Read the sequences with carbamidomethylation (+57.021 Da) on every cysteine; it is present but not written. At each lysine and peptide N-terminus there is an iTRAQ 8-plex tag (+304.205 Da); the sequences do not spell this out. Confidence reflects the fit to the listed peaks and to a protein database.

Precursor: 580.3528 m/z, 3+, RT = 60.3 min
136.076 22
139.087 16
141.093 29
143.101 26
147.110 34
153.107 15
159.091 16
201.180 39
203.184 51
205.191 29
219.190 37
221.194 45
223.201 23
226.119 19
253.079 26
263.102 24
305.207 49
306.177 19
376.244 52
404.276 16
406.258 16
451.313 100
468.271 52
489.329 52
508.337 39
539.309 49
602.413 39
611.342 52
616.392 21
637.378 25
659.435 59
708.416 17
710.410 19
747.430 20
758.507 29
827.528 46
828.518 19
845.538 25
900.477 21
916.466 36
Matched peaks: 451.313 [y1]; 611.342 [y2]; 306.177 [y2(2+)]; 710.410 [y3]; 376.244 [b1]; 489.329 [b2]; 602.413 [b3]; 659.435 [b4]; 758.507 [b5]; 845.538 [b6]; 827.528 [b6-H2O]; 305.207 [intact tag]
Top hit: AILGVSLAVCK
Assignment confidence: 0.90
PTMs: only the fixed ones | Mass error: -15.5 ppm | Bond coverage: 9 of 10 | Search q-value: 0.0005 | Order not fixed by the main ion series: L7-A8

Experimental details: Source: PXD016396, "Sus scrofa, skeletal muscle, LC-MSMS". Derived from Sus scrofa domesticus. Sample conditions: run type: fraction series; strain: Duroc x Landrace x Large White crossbred; material: longissimus dorsi skeletal muscle; multiplexed diets: control (1.31% lysine), lysine deficiency (0.83% lysine), lysine rescue, pooled reference; fraction: 12. Digested with trypsin. Acquisition: HCD on Orbitrap Fusion.